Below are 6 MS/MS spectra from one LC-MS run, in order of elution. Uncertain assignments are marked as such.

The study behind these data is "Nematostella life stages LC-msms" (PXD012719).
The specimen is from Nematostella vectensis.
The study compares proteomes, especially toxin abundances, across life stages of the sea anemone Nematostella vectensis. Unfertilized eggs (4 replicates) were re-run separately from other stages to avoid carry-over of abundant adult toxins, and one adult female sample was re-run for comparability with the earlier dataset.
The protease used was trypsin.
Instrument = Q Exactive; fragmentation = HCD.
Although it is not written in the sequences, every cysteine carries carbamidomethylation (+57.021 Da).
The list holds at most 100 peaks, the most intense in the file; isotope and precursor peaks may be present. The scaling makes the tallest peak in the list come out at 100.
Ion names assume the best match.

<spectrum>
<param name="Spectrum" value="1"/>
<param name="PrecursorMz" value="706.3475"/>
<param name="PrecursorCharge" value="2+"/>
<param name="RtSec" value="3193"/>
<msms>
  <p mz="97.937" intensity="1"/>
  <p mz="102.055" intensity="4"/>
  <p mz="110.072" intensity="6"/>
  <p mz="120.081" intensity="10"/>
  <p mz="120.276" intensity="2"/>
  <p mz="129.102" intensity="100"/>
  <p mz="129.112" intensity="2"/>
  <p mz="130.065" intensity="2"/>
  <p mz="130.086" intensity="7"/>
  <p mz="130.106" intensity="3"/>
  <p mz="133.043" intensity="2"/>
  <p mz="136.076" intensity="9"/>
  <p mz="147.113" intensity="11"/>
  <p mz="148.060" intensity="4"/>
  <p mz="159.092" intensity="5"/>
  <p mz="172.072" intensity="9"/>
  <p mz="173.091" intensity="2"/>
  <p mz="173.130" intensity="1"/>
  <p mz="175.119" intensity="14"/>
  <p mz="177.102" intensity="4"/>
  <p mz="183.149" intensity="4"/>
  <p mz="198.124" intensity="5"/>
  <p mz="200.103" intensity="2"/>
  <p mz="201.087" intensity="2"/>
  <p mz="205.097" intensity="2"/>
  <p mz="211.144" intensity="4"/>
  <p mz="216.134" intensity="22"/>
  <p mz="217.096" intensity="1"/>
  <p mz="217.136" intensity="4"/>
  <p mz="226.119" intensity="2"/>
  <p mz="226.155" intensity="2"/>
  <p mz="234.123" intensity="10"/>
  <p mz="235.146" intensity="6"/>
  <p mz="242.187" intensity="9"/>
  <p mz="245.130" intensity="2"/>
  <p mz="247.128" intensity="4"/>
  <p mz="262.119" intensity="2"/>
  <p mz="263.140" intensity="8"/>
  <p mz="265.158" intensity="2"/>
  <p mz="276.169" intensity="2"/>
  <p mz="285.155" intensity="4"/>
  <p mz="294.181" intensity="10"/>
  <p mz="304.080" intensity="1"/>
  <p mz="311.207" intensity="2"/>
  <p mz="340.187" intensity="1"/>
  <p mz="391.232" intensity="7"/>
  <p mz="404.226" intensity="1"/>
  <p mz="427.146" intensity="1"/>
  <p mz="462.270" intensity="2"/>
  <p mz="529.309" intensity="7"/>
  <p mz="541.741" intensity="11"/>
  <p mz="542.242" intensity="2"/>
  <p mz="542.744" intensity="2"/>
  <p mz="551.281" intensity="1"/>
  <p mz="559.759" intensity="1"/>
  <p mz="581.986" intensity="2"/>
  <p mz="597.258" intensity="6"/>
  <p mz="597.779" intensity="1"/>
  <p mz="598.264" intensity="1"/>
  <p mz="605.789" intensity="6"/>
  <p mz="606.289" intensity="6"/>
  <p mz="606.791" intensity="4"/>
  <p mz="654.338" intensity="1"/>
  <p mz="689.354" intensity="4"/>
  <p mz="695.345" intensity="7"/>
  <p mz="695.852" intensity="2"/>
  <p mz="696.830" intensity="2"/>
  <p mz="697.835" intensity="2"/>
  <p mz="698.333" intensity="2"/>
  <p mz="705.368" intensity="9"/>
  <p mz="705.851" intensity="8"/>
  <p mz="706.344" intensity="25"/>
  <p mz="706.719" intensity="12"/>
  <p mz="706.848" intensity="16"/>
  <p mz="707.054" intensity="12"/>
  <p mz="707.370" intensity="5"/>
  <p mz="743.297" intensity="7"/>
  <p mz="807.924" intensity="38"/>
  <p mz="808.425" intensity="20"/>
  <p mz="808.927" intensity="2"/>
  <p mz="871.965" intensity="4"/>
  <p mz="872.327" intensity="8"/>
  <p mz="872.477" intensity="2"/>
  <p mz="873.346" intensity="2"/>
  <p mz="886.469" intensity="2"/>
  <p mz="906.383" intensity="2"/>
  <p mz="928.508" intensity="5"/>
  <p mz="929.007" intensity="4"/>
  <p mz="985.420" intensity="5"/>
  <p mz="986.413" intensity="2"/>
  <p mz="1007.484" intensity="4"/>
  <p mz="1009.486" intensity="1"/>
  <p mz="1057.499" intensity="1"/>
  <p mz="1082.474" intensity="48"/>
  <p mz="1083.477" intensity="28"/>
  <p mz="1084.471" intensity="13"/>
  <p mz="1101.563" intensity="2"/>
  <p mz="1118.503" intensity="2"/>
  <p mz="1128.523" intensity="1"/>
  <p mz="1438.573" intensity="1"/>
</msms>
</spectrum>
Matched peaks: y8 = 1082.474 | y8 M+1 = 1083.477 | y1 = 175.119 | y8 2+ = 541.741 | imm F = 120.081 | prec 2+ = 705.851 | y5 = 743.297 | y9 2+ M+1 = 606.289 | y9 2+ = 605.789 | y7 = 985.420 | y9 2+ M+2 = 606.791 | imm E = 102.055 | imm C(cam) = 133.043 | y8 2+ M+1 = 542.242 | imm R = 129.112 | y8 2+ M+2 = 542.744 | b3-H2O = 311.207 | int. PLE = 340.187 | a2 = 173.130
Putative peptide: LSKPLECTCFR picked at isotope +1 (prob. 99%)
Theoretical neutral mass: 1409.6795 Da
Explained intensity: 24%
Protein match: Ras-related GTP-binding protein (NEMVEDRAFT_v1g188861, A7SEE4)
Order not shown by the fragments: L1-S2, L5-E6, C7-F10

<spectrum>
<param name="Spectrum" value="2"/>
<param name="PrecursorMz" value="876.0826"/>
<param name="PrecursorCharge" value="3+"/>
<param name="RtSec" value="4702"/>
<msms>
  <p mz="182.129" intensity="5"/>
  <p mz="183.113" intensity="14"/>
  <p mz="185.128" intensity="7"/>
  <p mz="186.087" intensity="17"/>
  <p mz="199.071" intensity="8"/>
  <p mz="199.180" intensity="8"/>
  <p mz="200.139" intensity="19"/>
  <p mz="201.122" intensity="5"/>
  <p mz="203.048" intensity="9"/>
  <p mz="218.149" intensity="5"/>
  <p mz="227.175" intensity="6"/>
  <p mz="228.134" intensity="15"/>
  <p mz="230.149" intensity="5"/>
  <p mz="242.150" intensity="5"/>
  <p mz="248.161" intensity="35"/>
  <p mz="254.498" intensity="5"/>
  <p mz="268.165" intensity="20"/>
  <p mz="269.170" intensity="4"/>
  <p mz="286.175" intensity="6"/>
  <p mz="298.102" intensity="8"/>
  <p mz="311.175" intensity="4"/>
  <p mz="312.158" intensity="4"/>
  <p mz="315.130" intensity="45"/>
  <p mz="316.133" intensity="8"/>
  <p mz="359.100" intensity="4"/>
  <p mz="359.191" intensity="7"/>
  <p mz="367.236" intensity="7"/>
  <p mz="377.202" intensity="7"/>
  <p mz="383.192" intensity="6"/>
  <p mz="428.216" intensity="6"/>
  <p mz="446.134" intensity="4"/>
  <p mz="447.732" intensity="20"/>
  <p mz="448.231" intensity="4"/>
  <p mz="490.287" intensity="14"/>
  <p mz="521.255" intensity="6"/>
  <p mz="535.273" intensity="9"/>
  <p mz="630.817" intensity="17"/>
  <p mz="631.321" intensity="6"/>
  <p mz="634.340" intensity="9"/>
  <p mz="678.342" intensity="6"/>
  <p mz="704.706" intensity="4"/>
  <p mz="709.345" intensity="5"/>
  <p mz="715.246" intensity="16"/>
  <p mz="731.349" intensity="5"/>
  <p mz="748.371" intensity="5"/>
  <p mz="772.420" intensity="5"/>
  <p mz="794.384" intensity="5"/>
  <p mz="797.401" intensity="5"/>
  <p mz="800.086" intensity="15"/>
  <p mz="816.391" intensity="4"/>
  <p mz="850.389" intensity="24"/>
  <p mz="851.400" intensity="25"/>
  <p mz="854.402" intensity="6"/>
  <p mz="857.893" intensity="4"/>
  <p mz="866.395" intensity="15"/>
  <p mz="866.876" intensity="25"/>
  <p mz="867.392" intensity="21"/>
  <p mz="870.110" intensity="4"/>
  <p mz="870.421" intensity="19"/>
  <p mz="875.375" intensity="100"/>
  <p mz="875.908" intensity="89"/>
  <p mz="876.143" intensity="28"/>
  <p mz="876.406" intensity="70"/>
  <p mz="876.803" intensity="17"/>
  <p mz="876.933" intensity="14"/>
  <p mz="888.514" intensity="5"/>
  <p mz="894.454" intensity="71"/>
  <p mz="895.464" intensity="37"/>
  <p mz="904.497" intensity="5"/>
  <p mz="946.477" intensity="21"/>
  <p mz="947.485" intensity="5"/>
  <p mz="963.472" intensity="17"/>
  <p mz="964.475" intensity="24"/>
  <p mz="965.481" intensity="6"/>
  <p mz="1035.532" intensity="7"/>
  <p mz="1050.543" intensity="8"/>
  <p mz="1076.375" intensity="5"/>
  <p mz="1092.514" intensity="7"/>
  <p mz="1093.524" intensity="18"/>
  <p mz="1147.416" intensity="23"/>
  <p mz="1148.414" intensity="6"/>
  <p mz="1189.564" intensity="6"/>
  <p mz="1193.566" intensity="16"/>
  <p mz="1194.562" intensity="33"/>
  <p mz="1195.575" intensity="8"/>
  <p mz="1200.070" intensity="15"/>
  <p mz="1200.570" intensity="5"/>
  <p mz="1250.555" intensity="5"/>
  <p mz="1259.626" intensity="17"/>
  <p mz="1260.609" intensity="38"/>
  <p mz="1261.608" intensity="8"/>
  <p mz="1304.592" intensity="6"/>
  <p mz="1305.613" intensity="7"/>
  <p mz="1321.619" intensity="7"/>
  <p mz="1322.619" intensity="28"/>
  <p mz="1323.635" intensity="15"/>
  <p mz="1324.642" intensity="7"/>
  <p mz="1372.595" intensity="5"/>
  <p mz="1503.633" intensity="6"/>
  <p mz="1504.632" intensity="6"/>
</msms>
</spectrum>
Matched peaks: y8 = 894.454 | int. EGQ = 315.130 | y8 M+1 = 895.464 | y8 2+ = 447.732 | a2 = 200.139 | b2 = 228.134 | b16 2+ = 866.395 | y6 = 634.340 | y5 = 535.273 | int. EGQ M+1 = 316.133 | y10 = 1050.543 | b13-NH3 = 1372.595 | y7 = 797.401 | y2 = 218.149 | y2-NH3 = 201.122 | b16-NH3 2+ = 857.893 | y8 2+ M+1 = 448.231 | b3-H2O = 311.175 | b3-NH3 = 312.158
Putative peptide: QVTSEEGQSKADEWGVPYVETSAK picked at isotope +1 (prob. 90%)
Theoretical neutral mass: 2624.2242 Da
Explained intensity: 20%
Protein match: small monomeric GTPase (NEMVEDRAFT_v1g181274, A7RRV2)
Order not shown by the fragments: Q1-V2, T3-W14, G15-V16, E20-S22, A23-K24

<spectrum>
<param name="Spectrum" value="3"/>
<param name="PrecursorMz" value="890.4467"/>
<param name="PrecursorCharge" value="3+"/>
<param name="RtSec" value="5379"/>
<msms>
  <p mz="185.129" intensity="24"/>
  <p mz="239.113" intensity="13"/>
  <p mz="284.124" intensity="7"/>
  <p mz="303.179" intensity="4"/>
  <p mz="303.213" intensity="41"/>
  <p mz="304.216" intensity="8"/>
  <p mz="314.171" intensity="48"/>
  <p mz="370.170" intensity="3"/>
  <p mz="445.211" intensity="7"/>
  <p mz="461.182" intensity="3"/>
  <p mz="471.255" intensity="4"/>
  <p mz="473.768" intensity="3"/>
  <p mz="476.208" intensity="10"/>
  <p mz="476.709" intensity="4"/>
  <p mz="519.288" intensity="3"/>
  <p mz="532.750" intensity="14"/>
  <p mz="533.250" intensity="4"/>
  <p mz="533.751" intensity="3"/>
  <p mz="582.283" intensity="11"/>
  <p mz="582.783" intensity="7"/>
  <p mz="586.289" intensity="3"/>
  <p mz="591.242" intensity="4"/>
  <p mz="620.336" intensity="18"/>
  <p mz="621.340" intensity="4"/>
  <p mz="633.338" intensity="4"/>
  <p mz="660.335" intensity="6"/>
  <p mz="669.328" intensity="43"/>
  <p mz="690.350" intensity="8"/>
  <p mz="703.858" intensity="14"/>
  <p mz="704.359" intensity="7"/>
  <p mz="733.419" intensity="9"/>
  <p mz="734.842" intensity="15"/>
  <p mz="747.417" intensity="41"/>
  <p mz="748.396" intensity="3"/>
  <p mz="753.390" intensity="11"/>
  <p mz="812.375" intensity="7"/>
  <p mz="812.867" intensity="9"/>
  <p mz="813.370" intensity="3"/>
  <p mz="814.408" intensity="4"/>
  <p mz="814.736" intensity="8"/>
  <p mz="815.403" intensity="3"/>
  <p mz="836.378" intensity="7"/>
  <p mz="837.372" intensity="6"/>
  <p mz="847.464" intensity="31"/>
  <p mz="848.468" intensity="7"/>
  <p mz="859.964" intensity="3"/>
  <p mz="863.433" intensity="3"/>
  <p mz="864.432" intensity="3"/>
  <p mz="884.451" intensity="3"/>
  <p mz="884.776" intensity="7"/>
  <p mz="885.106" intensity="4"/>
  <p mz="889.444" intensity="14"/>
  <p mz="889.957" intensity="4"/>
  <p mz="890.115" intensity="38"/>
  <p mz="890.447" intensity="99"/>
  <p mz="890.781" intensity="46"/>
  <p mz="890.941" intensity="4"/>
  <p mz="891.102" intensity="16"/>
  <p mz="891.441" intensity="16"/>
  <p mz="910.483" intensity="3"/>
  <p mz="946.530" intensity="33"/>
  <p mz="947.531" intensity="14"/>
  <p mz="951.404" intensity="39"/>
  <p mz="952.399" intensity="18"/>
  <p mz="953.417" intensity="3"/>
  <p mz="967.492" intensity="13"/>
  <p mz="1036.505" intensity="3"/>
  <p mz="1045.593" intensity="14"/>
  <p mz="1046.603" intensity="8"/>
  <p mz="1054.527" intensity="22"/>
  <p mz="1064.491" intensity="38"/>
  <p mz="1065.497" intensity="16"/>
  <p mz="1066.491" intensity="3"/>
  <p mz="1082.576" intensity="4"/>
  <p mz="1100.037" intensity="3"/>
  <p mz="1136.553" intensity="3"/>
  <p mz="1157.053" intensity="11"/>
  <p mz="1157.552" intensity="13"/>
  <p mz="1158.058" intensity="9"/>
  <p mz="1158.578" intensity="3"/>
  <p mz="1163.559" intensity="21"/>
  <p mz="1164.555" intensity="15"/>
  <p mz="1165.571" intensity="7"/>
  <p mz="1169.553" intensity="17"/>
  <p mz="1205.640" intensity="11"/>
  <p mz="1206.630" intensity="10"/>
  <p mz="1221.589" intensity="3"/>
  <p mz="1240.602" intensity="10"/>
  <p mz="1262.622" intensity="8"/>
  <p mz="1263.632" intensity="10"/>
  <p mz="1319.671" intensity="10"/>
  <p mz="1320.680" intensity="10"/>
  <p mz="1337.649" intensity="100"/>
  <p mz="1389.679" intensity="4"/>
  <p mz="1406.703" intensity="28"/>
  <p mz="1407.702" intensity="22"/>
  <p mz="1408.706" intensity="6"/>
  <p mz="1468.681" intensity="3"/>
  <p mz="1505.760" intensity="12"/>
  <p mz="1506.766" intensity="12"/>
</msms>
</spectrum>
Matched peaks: prec 3+ M+1 = 890.447 | prec 3+ M+2 = 890.781 | y2 = 303.213 | b9 = 951.404 | b10 = 1064.491 | prec 3+ = 890.115 | y8 = 946.530 | y7 = 847.464 | y12 = 1406.703 | y12 M+1 = 1407.702 | b11 = 1163.559 | b9 M+1 = 952.399 | y5 = 620.336 | b10 M+1 = 1065.497 | b11 M+1 = 1164.555 | y9 = 1045.593 | y12 2+ = 703.858 | b10 2+ = 532.750 | y8 M+1 = 947.531 | y20 2+ M+1 = 1157.552 | y13 = 1505.760 | y13 M+1 = 1506.766 | y13 2+ = 753.390 | b11 2+ = 582.283 | y20 2+ = 1157.053 | y10 = 1205.640 | b12 M+1 = 1263.632 | y11 = 1319.671 | b9 2+ = 476.208 | y11 M+1 = 1320.680 | y20 2+ M+2 = 1158.058 | y6 = 733.419 | y9 M+1 = 1046.603 | b12 = 1262.622 | y2 M+1 = 304.216 | y21 3+ M+1 = 814.736 | b15 2+ = 812.375 | y7 M+1 = 848.468 | b8 = 836.378 | y12 2+ M+1 = 704.359 | b11 2+ M+1 = 582.783 | y12 M+2 = 1408.706 | y11 2+ = 660.335 | b10 2+ M+1 = 533.250 | b9 2+ M+1 = 476.709 | y21 3+ = 814.408 | y12-NH3 = 1389.679 | y5 M+1 = 621.340 | b5 = 471.255 | b6 = 586.289 | y8 2+ = 473.768 | int. VSNC = 461.182 | y4 = 519.288 | b10 2+ M+2 = 533.751
Putative peptide: AGVKDDSYDIVVSNCVVNLTTDKR picked at isotope +1 (prob. 99%)
Theoretical neutral mass: 2667.3174 Da
Explained intensity: 60%
Protein match: Arsenite methyltransferase (NEMVEDRAFT_v1g98842, A7RZM6)
Order not shown by the fragments: A1-V3, S7-Y8, T21-D22, K23-R24

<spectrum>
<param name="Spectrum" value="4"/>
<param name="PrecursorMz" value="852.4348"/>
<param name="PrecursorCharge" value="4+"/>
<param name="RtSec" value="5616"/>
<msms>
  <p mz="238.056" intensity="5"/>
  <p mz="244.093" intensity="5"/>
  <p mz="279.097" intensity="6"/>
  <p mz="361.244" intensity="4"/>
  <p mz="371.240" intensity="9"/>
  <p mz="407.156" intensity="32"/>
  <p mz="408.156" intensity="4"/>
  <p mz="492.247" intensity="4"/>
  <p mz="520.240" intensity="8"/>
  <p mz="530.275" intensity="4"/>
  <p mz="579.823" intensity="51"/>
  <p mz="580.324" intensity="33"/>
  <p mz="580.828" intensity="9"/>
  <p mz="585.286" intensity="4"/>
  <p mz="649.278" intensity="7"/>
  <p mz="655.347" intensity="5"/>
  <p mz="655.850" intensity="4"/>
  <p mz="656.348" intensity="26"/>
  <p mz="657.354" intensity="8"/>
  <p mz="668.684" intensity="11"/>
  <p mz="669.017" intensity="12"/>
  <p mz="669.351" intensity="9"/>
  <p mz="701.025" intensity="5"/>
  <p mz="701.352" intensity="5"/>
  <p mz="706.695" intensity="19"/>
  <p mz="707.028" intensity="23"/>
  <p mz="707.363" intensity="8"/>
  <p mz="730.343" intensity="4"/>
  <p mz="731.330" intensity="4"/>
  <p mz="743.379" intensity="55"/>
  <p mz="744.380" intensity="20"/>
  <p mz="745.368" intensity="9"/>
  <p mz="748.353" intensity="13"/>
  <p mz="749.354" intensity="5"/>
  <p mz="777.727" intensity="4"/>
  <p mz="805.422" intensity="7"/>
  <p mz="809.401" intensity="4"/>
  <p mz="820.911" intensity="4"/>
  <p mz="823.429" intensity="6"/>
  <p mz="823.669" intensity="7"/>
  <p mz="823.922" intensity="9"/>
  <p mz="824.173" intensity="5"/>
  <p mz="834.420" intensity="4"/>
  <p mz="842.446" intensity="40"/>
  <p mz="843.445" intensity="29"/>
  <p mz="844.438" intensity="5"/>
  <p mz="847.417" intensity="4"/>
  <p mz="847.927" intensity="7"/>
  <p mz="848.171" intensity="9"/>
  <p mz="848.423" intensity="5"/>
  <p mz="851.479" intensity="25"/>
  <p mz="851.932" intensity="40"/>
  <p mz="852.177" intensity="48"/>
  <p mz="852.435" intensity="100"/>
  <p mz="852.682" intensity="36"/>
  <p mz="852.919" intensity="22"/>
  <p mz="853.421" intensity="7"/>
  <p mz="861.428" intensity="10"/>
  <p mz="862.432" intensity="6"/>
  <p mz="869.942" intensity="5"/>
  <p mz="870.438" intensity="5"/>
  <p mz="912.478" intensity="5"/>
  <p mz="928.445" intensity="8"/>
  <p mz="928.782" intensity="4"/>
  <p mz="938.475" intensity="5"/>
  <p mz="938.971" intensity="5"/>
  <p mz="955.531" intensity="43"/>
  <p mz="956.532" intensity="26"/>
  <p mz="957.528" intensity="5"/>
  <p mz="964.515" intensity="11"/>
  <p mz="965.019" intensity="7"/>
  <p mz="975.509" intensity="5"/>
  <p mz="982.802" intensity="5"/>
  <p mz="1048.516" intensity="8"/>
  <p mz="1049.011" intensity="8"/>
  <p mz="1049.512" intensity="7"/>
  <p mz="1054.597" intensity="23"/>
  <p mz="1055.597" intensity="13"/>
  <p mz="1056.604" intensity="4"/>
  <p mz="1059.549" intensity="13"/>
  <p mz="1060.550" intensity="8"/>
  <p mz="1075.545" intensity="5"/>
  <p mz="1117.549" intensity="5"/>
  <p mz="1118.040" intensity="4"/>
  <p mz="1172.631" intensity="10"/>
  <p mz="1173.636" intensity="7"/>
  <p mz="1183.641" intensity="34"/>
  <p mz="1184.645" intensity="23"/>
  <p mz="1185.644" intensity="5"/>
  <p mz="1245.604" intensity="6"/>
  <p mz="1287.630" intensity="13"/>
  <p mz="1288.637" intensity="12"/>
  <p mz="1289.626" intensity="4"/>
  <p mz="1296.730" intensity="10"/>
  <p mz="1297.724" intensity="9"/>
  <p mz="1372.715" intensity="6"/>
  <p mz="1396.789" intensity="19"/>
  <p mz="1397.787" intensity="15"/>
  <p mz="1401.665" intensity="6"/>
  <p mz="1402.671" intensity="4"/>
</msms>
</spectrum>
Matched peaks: prec 4+ M+2 = 852.435 | prec 4+ M+1 = 852.177 | prec 4+ = 851.932 | prec 4+ M+3 = 852.682 | b11 2+ M+2 = 656.348 | b19 3+ M+1 = 707.028 | b19 3+ = 706.695 | y11 = 1287.630 | b9 = 1059.549 | b18 3+ M+1 = 669.017 | y11 M+1 = 1288.637 | b18 3+ = 668.684 | b16-NH3 2+ = 861.428 | b10 = 1172.631 | b18 3+ M+2 = 669.351 | b19 3+ M+2 = 707.363 | y19 2+ = 1048.516 | b9 M+1 = 1060.550 | y19 2+ M+1 = 1049.011 | b10 M+1 = 1173.636 | y19 2+ M+2 = 1049.512 | y12 = 1401.665 | b17 2+ M+1 = 938.971 | b16 2+ M+1 = 870.438 | y8 = 912.478 | b11 2+ = 655.347 | y9 = 1075.545 | b17 2+ = 938.475 | b16 2+ = 869.942 | y12 M+1 = 1402.671 | prec-H2O 4+ = 847.417 | b9 2+ = 530.275 | b11 2+ M+1 = 655.850 | y3 = 361.244
Putative peptide: DIRFPTSLELHGSDAVHKNPDYSAMYVTIK picked at isotope +2 (prob. 90%)
Theoretical neutral mass: 3403.6871 Da
Explained intensity: 38%
Protein match: Mitochondrial enolase superfamily member 1 (NEMVEDRAFT_v1g157829, A7RF96)
Order not shown by the fragments: D1-E9, G12-V16, P20-D21, S23-V27, T28-K30

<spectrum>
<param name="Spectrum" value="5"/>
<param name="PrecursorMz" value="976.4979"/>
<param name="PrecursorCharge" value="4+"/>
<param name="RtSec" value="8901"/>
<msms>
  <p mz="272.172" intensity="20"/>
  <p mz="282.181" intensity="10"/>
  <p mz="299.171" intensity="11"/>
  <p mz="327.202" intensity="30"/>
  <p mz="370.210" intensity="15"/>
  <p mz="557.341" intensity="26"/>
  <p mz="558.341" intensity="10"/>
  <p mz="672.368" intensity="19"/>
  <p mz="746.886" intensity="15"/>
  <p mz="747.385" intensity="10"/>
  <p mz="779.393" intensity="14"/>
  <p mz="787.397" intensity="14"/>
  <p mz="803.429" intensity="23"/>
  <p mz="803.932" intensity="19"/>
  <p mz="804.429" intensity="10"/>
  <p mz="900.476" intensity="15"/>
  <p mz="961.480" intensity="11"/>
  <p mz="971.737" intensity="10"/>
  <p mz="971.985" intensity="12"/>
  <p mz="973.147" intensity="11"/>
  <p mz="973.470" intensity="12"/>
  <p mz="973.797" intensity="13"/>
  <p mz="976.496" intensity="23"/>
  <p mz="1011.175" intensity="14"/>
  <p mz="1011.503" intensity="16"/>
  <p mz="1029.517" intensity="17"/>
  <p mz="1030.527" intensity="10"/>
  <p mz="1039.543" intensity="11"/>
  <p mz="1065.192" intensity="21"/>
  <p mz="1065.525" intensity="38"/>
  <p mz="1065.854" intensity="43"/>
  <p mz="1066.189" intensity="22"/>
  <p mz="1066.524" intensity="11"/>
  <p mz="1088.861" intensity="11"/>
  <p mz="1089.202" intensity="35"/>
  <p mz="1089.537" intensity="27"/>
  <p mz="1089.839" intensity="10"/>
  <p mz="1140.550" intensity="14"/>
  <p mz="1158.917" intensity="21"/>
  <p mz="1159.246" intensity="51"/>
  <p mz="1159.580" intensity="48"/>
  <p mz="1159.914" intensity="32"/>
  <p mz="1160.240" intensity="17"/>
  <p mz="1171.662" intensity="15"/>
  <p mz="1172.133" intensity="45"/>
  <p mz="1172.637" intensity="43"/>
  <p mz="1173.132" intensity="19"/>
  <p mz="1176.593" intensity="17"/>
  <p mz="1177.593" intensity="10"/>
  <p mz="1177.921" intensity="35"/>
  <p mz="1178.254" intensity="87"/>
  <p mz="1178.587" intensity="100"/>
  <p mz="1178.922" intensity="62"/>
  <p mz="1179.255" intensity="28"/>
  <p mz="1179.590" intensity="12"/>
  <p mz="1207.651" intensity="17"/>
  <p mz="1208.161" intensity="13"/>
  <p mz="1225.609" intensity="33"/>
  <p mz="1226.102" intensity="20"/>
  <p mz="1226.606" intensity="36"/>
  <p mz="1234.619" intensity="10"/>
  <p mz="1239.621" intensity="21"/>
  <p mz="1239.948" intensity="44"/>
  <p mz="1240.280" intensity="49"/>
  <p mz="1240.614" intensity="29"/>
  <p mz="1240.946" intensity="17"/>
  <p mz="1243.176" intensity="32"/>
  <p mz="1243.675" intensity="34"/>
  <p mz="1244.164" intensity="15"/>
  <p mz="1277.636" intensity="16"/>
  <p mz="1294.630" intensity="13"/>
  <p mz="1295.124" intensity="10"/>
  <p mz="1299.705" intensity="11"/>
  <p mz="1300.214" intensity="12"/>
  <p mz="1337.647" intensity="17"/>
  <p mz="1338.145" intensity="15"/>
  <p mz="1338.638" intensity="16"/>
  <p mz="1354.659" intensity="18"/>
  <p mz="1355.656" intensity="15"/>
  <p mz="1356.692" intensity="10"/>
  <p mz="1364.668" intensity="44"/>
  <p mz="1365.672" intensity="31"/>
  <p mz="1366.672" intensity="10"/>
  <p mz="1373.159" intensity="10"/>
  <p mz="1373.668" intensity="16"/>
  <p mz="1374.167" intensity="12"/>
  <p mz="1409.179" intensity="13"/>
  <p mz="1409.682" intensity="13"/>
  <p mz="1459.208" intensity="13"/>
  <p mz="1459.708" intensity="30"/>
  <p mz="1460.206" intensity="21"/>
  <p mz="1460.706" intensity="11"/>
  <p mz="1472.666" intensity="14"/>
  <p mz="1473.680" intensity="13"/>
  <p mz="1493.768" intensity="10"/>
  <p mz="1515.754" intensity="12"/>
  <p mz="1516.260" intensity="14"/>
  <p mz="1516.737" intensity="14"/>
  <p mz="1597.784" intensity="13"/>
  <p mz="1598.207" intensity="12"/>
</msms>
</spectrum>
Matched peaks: y33 3+ M+2 = 1178.587 | y33 3+ M+1 = 1178.254 | y33 3+ M+3 = 1178.922 | y32 3+ M+1 = 1159.246 | y35 3+ M+2 = 1240.280 | y32 3+ M+2 = 1159.580 | y12 = 1364.668 | y35 3+ M+1 = 1239.948 | y29 3+ M+2 = 1065.854 | y29 3+ M+1 = 1065.525 | y22 2+ M+2 = 1226.606 | y30 3+ M+1 = 1089.202 | y33 3+ = 1177.921 | y22 2+ = 1225.609 | y32 3+ M+3 = 1159.914 | y12 M+1 = 1365.672 | y27 2+ M+1 = 1459.708 | y35 3+ M+3 = 1240.614 | y30 3+ M+2 = 1089.537 | y5 = 557.341 | y14 2+ = 803.429 | y29 3+ M+3 = 1066.189 | y32 3+ = 1158.917 | y27 2+ M+2 = 1460.206 | y29 3+ = 1065.192 | y35 3+ = 1239.621 | y22 2+ M+1 = 1226.102 | y2 = 272.172 | y6 = 672.368 | y14 2+ M+1 = 803.932 | b27-NH3 2+ = 1354.659 | y9 = 1029.517 | y10 = 1176.593 | y24 2+ = 1337.647 | y11 = 1277.636 | y24 2+ M+2 = 1338.638 | y25 2+ M+1 = 1373.668 | b4 = 370.210 | y8 = 900.476 | y24 2+ M+1 = 1338.145 | y13 2+ = 746.886 | y20 2+ = 1140.550 | y28 2+ M+1 = 1516.260 | y7 = 787.397 | y27 2+ = 1459.208 | prec-NH3 4+ M+1 = 971.985 | y25 2+ M+2 = 1374.167 | y28 2+ = 1515.754 | y30 3+ = 1088.861 | y27 2+ M+3 = 1460.706 | y27 3+ = 973.147 | int. LGQ = 299.171 | y10 M+1 = 1177.593 | y25 2+ = 1373.159 | y12 M+2 = 1366.672 | y9 M+1 = 1030.527 | int. PLA = 282.181 | prec-NH3 4+ = 971.737 | y13 2+ M+1 = 747.385 | y5 M+1 = 558.341 | y14 2+ M+2 = 804.429
Putative peptide: ALGQGPLAYLTAASHGLTEEAEDIKSTFELDDATLPR picked at isotope +2 (prob. 99%)
Theoretical neutral mass: 3899.9429 Da
Explained intensity: 69%
Order not shown by the fragments: A1-L2, G3-Q4, P6-L7, T11-A12, S14-H15, G16-L17, T18-D23, A33-L35, P36-R37

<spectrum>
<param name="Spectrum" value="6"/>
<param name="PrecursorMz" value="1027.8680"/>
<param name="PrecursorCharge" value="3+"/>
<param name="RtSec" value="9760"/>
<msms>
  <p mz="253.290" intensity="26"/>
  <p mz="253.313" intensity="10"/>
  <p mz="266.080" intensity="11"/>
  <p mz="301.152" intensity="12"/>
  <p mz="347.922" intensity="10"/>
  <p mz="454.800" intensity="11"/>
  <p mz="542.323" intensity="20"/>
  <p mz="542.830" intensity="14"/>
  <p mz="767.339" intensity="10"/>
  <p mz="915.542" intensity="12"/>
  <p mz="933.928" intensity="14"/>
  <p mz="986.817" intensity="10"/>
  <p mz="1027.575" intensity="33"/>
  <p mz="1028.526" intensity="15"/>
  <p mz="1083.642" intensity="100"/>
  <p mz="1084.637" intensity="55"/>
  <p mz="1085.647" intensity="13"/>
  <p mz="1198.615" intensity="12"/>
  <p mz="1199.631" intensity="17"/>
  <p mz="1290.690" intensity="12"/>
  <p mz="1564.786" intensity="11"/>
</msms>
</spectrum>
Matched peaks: y11 = 1083.642 | y11 M+1 = 1084.637 | y11 2+ = 542.323 | b18-H2O 2+ = 933.928 | y11 2+ M+1 = 542.830 | y11 M+2 = 1085.647 | y23 2+ = 1198.615 | y9 = 915.542 | y25 2+ = 1290.690 | int. TQA = 301.152
Putative peptide: AAETQAIADDAQRDLDEALPALEAALASLK picked at isotope +1 (prob. 60%)